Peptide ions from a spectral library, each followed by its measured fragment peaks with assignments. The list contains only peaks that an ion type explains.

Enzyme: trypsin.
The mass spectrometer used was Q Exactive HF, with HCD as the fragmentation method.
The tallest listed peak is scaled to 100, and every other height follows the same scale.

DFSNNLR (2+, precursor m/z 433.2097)
120.081;58 [imm F],
158.092;2 [y1-NH3],
175.119;21 [y1],
202.083;2 [int SN],
235.108;100 [a2],
263.102;10 [b2],
288.202;6 [y2],
316.125;2 [int SNN],
385.220;1 [y3-NH3],
402.246;7 [y3],
424.204;2 [parent-H2O++],
499.264;2 [y4-NH3],
516.289;18 [y4],
585.314;2 [y5-H2O],
586.294;6 [y5-NH3],
603.320;96 [y5]
Probability correct: 99%

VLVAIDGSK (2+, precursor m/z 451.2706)
129.102;19 [y1-H2O],
130.087;12 [y1-NH3],
143.118;2 [int VA-CO],
147.112;19 [y1],
171.113;4 [int VA],
185.165;100 [a2],
201.123;17 [int ID-CO],
213.160;49 [b2],
229.118;2 [int ID],
291.167;22 [y3],
312.227;3 [b3],
406.196;16 [y4],
501.270;3 [y5-H2O],
519.276;16 [y5],
590.314;44 [y6],
689.383;81 [y7],
802.470;13 [y8]
Probability correct: 99%

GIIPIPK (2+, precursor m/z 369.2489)
129.102;6 [y1-H2O],
130.086;1 [y1-NH3],
143.118;50 [a2],
147.113;6 [y1],
171.113;19 [b2],
183.150;6 [int IP-CO],
211.144;8 [int IP],
226.155;12 [y2-H2O],
227.654;4 [y4++],
244.166;100 [y2],
284.197;5 [b3],
324.228;2 [int IIP],
357.249;4 [y3],
454.303;39 [y4],
567.385;20 [y5]
Probability correct: 95%
Competing matches: GILPIPK, 5%

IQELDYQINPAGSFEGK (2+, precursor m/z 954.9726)
242.150;100 [b2],
371.194;46 [b3],
624.289;44 [y6],
792.389;54 [y8],
890.413;42 [b7],
906.429;53 [y9],
1019.520;91 [y10],
1147.560;33 [y11],
1310.658;31 [y12],
1425.666;29 [y13]
Probability correct: 99%

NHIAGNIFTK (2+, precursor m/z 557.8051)
110.072;18 [imm H],
120.081;12 [imm F],
129.102;80 [y1-H2O],
130.087;18 [y1-NH3],
147.113;69 [y1],
235.083;52 [b2-NH3],
248.160;17 [y2],
252.109;100 [b2],
365.193;36 [b3],
395.231;12 [y3],
500.784;13 [y9++],
549.294;11 [parent-NH3++],
679.379;11 [y6],
720.375;9 [b7],
750.415;48 [y7],
863.498;54 [y8]
Probability correct: 99%

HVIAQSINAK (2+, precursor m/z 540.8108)
110.072;54 [imm H],
129.102;30 [y1-H2O],
130.086;4 [y1-NH3],
147.113;13 [y1],
186.086;2 [int NA],
200.140;2 [y2-H2O],
201.123;2 [y2-NH3],
209.140;100 [a2],
218.150;10 [y2],
237.135;96 [b2],
309.674;2 [b6-H2O++],
313.187;2 [int IAQ],
315.166;8 [y3-NH3],
350.219;12 [b3],
366.215;2 [b7-H2O++],
421.256;2 [b4],
532.313;11 [y5],
549.319;3 [b5],
618.332;3 [b6-H2O],
636.347;8 [b6],
731.406;22 [y7],
749.424;2 [b7],
827.467;3 [y8-NH3],
844.489;82 [y8],
863.470;2 [b8],
943.561;20 [y9]
Probability correct: 99%